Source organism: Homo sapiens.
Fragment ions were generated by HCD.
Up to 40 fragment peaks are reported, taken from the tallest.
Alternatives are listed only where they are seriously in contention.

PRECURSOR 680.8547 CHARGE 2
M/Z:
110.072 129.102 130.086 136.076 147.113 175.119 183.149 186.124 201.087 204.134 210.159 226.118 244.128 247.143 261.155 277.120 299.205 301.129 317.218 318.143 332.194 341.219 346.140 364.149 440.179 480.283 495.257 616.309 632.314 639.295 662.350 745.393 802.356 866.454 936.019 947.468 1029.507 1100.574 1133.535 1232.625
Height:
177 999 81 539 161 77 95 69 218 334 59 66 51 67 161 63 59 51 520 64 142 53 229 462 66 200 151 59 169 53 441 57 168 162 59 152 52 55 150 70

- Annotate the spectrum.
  {"H immonium": 110.07, "y1-H2O+": 129.10, "y1-NH3+": 130.09, "Y immonium": 136.08, "y1+": 147.11, "b2-H2O+": 210.16, "y2-NH3+": 244.13, "y2+": 261.16, "b3+": 299.21, "y3+": 332.19, "y4+": 495.26, "b6+": 616.31, "y5+": 632.31, "y6+": 745.39, "b8+": 866.45, "y8+": 947.47, "b9+": 1029.51, "b10+": 1100.57, "y10+": 1133.54, "y11+": 1232.63}

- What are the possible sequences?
  #1 KVADMALHYANK [0.99]